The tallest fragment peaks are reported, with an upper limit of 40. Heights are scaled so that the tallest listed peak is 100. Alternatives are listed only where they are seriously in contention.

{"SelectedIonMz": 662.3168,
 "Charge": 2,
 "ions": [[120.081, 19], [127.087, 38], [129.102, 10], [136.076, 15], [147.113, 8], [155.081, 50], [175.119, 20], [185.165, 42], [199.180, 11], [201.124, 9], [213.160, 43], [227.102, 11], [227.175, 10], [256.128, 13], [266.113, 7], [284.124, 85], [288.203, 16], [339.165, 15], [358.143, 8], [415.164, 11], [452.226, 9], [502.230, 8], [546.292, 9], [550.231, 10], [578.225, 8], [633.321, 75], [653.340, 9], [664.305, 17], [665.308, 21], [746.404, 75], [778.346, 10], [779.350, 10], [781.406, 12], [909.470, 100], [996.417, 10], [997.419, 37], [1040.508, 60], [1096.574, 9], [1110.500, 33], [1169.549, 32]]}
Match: GPEMYISEEIR [firm]
Chemical formula: C57H90N14O20S
Calculated mass: 1322.6177 Da
Explained intensity: 67%
Bond coverage: 8 of 10
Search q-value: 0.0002
Neutral mass: 1322.619 Da
Fragment ions: 127.09 -> a2, 136.08 -> imm. Y, 155.08 -> b2, 175.12 -> y1, 201.12 -> int(IS), 227.10 -> int(PE), 256.13 -> a3, 266.11 -> b3-H2O, 284.12 -> b3, 288.20 -> y2, 358.14 -> int(PEM), 415.16 -> b4, 546.29 -> y4, 550.23 -> a5, 578.23 -> b5, 633.32 -> y5, 746.40 -> y6, 778.35 -> b7, 909.47 -> y7, 1040.51 -> y8, 1169.55 -> y9

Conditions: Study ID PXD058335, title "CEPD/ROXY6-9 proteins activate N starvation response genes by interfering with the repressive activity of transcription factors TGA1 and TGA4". The sample under study is from Arabidopsis thaliana. Experimental condition: strain: Col-0; material: root; treatment: biotin 150 µM, 1 h; extract: streptavidin pull-down of biotinylated proteins. Digest: trypsin. The experiment used Q Exactive HF as its mass spectrometer. Fragments with a clear isotope pattern were recalculated as singly charged ions.